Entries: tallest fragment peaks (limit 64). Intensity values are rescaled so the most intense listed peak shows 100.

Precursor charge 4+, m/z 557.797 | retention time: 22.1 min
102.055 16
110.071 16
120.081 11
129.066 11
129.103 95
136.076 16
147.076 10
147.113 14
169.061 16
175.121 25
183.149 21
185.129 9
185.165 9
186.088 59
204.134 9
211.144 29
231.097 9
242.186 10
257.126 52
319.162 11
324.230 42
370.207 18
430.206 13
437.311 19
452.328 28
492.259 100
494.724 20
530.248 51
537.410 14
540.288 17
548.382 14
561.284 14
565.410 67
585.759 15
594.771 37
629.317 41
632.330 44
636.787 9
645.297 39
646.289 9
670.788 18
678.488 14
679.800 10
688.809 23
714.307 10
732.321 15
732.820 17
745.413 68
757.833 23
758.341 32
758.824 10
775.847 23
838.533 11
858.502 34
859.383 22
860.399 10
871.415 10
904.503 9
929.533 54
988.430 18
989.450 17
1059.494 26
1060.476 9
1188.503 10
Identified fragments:
  102.055 Imm-E
  110.071 Imm-H
  136.076 Imm-Y
  175.121 y1
  183.149 internal IP-CO
  211.144 internal IP
  231.097 internal TE
  242.186 b2
  324.230 internal IPI
  430.206 y7^2
  437.311 internal IPIL
  452.328 b4
  492.259 y4
  494.724 y8^2
  530.248 y9^2
  537.410 a5
  548.382 b5-NH3
  565.410 b5
  585.759 y10-H2O^2
  594.771 y10^2
  629.317 y5
  636.787 y11-NH3^2
  645.297 y11^2
  678.488 b6
  679.800 y12-H2O^2
  688.809 y12^2
  732.321 y13^2
  732.820 y13^2 M+1
  775.847 y14^2
  988.430 y8
  1059.494 y9
Matches:
- KIPILLSSSTEAETEHPYGR (prob. 0.99)
Chemical formula: C98H158N26O33; Monoisotopic mass: 2227.1485 Da; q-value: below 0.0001
Apparently also in the isolation window: GQAIIAEIDGK [z=2] - y1 147.113, b2 186.088, y2 204.134, b3 257.126, y3 319.162, b4 370.207, y6 632.330, y7 745.413, y9 929.533

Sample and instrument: The sample is from Acididesulfobacillus acetoxydans. Digest: trypsin. Recorded with HCD fragmentation (instrument: Orbitrap Exploris 480).